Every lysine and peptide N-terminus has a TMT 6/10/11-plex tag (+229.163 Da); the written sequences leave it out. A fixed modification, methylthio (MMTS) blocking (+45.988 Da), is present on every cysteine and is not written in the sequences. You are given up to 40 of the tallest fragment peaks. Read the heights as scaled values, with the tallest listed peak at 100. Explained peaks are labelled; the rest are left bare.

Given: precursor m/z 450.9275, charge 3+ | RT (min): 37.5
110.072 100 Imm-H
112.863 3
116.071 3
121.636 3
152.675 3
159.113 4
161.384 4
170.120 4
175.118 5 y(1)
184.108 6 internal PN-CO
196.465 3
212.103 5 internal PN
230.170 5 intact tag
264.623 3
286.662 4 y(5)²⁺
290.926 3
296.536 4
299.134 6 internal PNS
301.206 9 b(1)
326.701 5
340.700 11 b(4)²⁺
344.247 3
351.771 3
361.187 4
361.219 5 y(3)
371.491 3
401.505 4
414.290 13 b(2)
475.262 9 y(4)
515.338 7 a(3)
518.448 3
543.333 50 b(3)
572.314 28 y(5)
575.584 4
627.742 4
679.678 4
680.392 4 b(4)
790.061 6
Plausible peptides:
1) ALEHVPNSVR (confidence 99%)
PTMs: only the fixed ones
Formula: C56[13C]4H100N17[15N]O17
Theoretical neutral mass: 1349.7618 Da
Precursor mass error: -0.9 ppm
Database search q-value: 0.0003
Measured neutral mass: 1349.761 Da

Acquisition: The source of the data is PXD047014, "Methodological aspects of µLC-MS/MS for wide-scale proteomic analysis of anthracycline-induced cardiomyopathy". Material from Oryctolagus cuniculus was analysed. LV myocardium lysed in SDC/urea, TCEP/MMTS, acetone precipitation, Lys-C/trypsin digestion, TMT 10-plex labelling and pooling, high-pH reversed-phase fractionation, microflow (HALO C18, 1 mm) or nanoflow LC on Q Exactive Plus, positive mode MS2. Sample conditions: strain: New Zealand White; material: left ventricular myocardium; tmt channels: daunorubicin-treated and saline control, 3 animals each. The enzyme used for digestion was trypsin. Precursors were fragmented using HCD.